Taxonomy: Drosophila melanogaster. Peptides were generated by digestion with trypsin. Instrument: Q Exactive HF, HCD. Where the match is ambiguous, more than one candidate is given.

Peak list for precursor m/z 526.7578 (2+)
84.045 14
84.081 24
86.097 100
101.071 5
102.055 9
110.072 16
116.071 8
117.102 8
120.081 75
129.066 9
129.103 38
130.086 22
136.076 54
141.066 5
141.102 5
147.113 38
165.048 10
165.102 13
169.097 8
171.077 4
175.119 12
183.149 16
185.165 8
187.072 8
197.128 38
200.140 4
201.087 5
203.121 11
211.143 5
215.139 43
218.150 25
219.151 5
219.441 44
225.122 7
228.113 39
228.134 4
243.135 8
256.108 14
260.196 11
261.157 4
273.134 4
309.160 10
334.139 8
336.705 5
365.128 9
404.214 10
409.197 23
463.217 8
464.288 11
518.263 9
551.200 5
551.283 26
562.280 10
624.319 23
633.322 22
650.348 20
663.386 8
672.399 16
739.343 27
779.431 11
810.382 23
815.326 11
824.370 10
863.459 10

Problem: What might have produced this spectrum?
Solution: ELADC(+57.02)GFIK
Probability: 0.99
Lower-ranked matches: none

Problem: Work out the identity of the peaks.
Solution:
m/z 147.113: y1
m/z 260.196: y2
m/z 464.288: y4
m/z 624.319: y5
m/z 739.343: y6
m/z 810.382: y7
m/z 243.135: b2
m/z 129.103: y1-H2O
m/z 130.086: y1-NH3
m/z 225.122: b2-H2O
m/z 102.055: a1
m/z 215.139: a2
m/z 365.128: internal C(+57.02)GF
m/z 84.045: imm. E-H2O
m/z 84.081: imm. K-NH3
m/z 86.097: imm. L/I
m/z 120.081: imm. F

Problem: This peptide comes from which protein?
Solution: LIM domain-containing protein (stck, Q8INQ9), residues 114 to 122.